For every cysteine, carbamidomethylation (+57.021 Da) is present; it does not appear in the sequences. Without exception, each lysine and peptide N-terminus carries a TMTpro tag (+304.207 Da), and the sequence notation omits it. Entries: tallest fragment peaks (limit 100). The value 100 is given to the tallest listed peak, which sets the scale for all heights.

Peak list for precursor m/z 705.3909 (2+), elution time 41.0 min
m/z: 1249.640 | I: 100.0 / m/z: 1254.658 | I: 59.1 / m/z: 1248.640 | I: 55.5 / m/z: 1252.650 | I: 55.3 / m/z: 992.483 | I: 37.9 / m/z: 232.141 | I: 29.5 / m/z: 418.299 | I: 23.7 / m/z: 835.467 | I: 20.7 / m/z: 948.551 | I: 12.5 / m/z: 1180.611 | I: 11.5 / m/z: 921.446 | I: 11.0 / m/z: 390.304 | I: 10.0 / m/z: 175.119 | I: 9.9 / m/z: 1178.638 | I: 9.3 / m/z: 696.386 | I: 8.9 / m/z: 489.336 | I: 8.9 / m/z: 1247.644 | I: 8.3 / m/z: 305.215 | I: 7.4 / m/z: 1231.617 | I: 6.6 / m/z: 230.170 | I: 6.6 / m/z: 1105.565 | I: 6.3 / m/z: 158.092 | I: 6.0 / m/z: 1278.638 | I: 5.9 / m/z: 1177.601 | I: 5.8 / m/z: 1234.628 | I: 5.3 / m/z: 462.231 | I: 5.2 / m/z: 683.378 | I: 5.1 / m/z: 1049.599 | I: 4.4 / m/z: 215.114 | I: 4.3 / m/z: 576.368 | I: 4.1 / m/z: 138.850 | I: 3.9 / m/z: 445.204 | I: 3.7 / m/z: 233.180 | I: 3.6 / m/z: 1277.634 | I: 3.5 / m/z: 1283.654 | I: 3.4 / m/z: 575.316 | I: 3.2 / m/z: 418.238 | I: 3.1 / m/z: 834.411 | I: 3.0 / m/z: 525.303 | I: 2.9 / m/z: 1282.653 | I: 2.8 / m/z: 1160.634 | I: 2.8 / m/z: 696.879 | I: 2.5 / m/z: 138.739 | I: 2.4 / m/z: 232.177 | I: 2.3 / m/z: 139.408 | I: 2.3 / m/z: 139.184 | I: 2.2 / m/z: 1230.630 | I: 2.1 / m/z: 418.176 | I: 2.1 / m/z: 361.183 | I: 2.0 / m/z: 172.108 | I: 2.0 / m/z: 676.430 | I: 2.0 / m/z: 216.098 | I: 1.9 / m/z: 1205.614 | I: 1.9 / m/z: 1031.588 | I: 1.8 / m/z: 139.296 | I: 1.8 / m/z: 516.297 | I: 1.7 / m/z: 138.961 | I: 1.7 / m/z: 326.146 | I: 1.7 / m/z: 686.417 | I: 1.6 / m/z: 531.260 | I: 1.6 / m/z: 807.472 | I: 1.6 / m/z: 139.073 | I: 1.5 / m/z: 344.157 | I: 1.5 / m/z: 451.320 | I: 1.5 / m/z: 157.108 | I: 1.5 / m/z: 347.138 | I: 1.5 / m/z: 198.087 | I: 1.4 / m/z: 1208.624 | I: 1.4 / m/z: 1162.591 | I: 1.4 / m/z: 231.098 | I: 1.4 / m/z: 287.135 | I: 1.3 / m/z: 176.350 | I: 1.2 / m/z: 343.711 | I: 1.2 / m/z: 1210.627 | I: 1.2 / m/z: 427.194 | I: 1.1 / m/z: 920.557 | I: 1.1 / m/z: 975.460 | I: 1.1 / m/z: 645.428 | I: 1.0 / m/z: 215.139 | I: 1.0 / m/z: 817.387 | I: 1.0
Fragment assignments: 175.119 y1+ +R | 232.141 y2+ +G | 361.183 y3+ +E | 462.231 y4+ +T | 575.316 y5+ +I | 834.411 y7+ +QM | 921.446 y8+ +S | 992.483 y9+ +A | 418.299 b1+ +I | 489.336 b2+ +A | 576.368 b3+ +S | 835.467 b5+ +QM | 948.551 b6+ +I | 1049.599 b7+ +T | 1178.638 b8+ +E | 157.108 y1-H2O+ | 158.092 y1-NH3+ | 215.114 y2-NH3+ | 344.157 y3-NH3+ | 445.204 y4-NH3+ | 817.387 y7-NH3+ | 975.460 y9-NH3+ | 686.417 b4-H2O+ | 1031.588 b7-H2O+ | 1160.634 b8-H2O+ | 390.304 a1+ | 807.472 a5+ | 920.557 a6+ | 696.386 prec-H2O++ | 696.879 prec-NH3++ | 287.135 internal ASQ | 347.138 internal SQM | 418.176 internal ASQM | 305.215 cleaved tag
Candidates, best first:
#1 IASQMITEGR (secure, 99%)
Modifications: only the fixed ones; Molecular formula: C53[13C]7H105N15[15N]2O19S; Calculated mass: 1408.7669 Da; Mass error: +0.3 ppm; Share of listed intensity explained: 38%; Backbone bonds with an ion: 8 of 9; Source protein: COP9 signalosome complex subunit 4 (Cops4, O88544); Residues: 338-347; Measured neutral mass: 1408.767 Da; Order not fixed by the main ion series: Q4-M5

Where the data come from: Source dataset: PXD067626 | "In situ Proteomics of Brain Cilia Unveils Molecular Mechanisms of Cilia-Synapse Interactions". The biological source of the sample is Mus musculus. The protein sample was treated with trypsin for digestion. For these spectra the fragmentation method was HCD.